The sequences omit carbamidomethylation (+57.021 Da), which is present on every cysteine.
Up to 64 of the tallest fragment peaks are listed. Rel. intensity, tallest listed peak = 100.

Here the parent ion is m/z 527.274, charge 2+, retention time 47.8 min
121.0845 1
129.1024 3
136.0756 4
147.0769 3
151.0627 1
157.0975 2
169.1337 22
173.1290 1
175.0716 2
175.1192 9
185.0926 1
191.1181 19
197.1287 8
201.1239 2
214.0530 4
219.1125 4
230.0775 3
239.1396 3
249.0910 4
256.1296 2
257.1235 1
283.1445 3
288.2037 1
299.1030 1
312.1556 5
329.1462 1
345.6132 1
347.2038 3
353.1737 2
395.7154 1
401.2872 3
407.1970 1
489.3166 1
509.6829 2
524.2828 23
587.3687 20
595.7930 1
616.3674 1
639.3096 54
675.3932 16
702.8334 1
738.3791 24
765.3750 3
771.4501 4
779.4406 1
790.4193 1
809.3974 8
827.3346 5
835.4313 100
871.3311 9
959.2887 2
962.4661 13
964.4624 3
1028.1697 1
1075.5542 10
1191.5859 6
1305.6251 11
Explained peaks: {"y1": 175.1192, "y4": 524.2828, "y5": 639.3096, "y6": 738.3791, "y7": 835.4313, "b2": 219.1125, "a2": 191.1181, "int PV-CO": 169.1337, "int PV": 197.1287, "int PVD": 312.1556, "imm(Y)": 136.0756}
First choice: AFPVDSYVR - 0.95
Mods: none
Calculated monoisotopic mass: 1052.5291 Da
Share of listed intensity explained: 61%
Backbone bonds with an ion: 5 of 8
Order not shown by the fragments: A1-F2, S6-V8

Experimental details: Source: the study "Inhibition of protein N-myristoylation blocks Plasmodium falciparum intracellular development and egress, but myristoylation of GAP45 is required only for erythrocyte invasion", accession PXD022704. This one is from Plasmodium falciparum 3D7. Saponin-lysed parasites; YnMyr-labelled proteins clicked to AzTB biotin, neutravidin-enriched, reduced, alkylated, on-bead trypsin digested, StageTip desalted; nanoLC C18 50 cm, Q Exactive DDA HCD, label-free quantification. Recorded for this sample: strain: 3D7; material: schizont-stage parasites (saponin-lysed infected erythrocytes); treatment: vehicle (DMSO); time: 11 hours labelling, 34 to 45 hours post-invasion; medium: RPMI 1640 with Albumax II; extract: YnMyr-labelled proteins, neutravidin enriched. Digestion protease: trypsin. Acquired on Q Exactive.